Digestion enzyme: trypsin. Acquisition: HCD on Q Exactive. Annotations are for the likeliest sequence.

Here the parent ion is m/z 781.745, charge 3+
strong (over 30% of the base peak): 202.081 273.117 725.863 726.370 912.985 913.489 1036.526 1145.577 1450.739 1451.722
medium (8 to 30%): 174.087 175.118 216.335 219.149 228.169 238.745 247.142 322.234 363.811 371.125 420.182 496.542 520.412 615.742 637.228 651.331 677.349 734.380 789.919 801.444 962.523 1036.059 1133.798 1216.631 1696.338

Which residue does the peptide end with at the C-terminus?
Arginine, i.e. R.

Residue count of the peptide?
21 amino acid residues.

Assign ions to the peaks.
175.118 → y1
801.444 → y7
1145.577 → y10
1216.631 → y11
677.349 → y12^2
1450.739 → y13
725.863 → y13^2
789.919 → y14^2
912.985 → y16^2
962.523 → y17^2
1036.059 → y18^2
202.081 → b2
273.117 → b3
420.182 → b4
913.489 → y8-NH3
174.087 → a2
219.149 → internal FV-CO
228.169 → internal VK
247.142 → internal FV
726.370 → y13^2 M+1

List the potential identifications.
NSAFVFVKPHANTEATQNLVR
Match confidence: very strong, 99%

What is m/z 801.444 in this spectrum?
The m/z 801.444 peak is y7, meaning the last 7 residues (ATQNLVR), charge 1+.

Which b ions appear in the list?
b2, b3 and b4.

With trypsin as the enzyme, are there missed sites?
Missed cleavages: none.